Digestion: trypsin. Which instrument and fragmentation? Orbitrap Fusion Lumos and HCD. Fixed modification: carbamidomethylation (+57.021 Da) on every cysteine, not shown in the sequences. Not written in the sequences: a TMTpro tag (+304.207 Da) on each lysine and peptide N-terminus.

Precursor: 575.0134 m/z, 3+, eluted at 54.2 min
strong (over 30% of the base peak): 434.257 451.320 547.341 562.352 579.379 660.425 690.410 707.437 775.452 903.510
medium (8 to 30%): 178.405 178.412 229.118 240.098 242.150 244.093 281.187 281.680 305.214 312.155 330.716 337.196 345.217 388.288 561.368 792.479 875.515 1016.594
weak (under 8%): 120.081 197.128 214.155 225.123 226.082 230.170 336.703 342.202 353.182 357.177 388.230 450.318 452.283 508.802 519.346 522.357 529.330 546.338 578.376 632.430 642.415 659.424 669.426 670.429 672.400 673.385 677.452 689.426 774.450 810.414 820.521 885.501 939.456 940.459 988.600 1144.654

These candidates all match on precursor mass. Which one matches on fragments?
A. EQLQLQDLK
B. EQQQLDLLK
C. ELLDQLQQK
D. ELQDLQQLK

ELLDQLQQK, listed as C.

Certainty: very high, 99%
What each peak is:
214.16 → int(QL-CO)
229.12 → int(LD)
242.15 → int(QL)
244.09 → int(DQ)
281.68 → y2-NH3++
305.21 → whole tag
342.20 → int(LLD)
357.18 → int(LDQ)
434.26 → b1
451.32 → y1
519.35 → a2
529.33 → b2-H2O
547.34 → b2
561.37 → y2-H2O
562.35 → y2-NH3
579.38 → y2
632.43 → a3
642.42 → b3-H2O
660.43 → b3
689.43 → y3-H2O
690.41 → y3-NH3
707.44 → y3
775.45 → b4
820.52 → y4
875.52 → a5
885.50 → b5-H2O
903.51 → b5
988.60 → a6
1016.59 → b6
1144.65 → b7